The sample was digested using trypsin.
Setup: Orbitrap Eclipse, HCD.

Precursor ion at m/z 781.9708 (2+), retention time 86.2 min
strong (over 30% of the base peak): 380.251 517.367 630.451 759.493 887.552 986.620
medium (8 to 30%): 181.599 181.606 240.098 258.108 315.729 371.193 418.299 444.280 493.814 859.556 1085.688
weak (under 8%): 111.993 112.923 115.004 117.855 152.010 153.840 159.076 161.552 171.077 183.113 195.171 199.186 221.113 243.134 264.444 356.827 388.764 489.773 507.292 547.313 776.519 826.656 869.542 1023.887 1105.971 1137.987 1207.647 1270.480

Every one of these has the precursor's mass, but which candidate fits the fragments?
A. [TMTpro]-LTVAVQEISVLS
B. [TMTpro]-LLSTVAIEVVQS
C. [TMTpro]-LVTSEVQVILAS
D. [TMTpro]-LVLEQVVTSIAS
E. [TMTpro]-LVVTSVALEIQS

D, i.e. [TMTpro]-LVLEQVVTSIAS. Count the b and y ions that match: 1 for A, 1 for B, 2 for C, 7 for D and 2 for E.

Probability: 0.99
Matched peaks: 159.076 y2-H2O, 240.098 internal EQ-H2O, 243.134 internal LE, 258.108 internal EQ, 371.193 internal LEQ, 418.299 b1, 517.367 b2, 630.451 b3, 759.493 b4, 859.556 a5, 869.542 b5-H2O, 887.552 b5, 986.620 b6, 1085.688 b7